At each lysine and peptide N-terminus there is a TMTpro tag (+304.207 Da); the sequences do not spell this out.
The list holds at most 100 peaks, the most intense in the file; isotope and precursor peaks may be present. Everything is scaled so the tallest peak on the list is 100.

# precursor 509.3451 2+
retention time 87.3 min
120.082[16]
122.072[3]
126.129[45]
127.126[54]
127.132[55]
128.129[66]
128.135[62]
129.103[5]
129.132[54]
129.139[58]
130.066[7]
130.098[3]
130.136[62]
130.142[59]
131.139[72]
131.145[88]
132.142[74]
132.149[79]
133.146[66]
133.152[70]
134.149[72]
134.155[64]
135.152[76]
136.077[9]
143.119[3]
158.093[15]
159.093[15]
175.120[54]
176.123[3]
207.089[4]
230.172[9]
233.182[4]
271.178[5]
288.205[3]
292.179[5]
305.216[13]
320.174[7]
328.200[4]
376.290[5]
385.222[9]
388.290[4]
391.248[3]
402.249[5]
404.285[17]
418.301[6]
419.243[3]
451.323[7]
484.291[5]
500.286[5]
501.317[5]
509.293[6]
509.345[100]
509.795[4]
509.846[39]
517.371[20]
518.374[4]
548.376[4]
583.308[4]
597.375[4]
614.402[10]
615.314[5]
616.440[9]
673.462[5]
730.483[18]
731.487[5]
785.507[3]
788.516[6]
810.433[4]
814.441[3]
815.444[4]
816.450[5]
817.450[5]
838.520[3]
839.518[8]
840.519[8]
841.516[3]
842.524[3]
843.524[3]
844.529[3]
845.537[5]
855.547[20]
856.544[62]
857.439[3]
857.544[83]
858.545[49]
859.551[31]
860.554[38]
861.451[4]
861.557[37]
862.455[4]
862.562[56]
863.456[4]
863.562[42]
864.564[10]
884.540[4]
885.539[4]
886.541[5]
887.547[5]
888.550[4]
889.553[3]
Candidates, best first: {"VLVGGLR": "99%"}
Mods: only the fixed ones | Theoretical neutral mass: 1016.6667 Da
Explained peaks:
175.120  y(1)
288.205  y(2)
402.249  y(4)
501.317  y(5)
614.402  y(6)
404.285  b(1)
517.371  b(2)
616.440  b(3)
673.462  b(4)
730.483  b(5)
158.093  y(1)-NH3
271.178  y(2)-NH3
328.200  y(3)-NH3
385.222  y(4)-NH3
484.291  y(5)-NH3
597.375  y(6)-NH3
376.290  a(1)
509.345  p²⁺
305.216  tag ion
126.129  reporter ion
127.126  reporter ion
127.132  reporter ion
128.129  reporter ion
128.135  reporter ion
129.132  reporter ion
129.139  reporter ion
130.136  reporter ion
130.142  reporter ion
131.139  reporter ion
131.145  reporter ion
132.142  reporter ion
132.149  reporter ion
133.146  reporter ion
133.152  reporter ion
134.149  reporter ion
134.155  reporter ion
135.152  reporter ion
176.123  y(1) isotope
509.846  p²⁺ isotope
518.374  b(2) isotope
731.487  b(5) isotope

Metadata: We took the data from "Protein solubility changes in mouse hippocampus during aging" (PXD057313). organism=Mus musculus. Hippocampal tissue fractions run on short gels, in-gel trypsin digestion, TMT18-plex labelling, pooled, basic pH RP fractionation, nano C18 90 min gradient LC-MS/MS on Orbitrap Exploris 480, data-dependent HCD. The sample: run type: fraction series; material: hippocampus; fraction: 12. Enzymatic digestion was performed using trypsin. The fragmentation method was HCD, and the measurements were made on Orbitrap Exploris 480.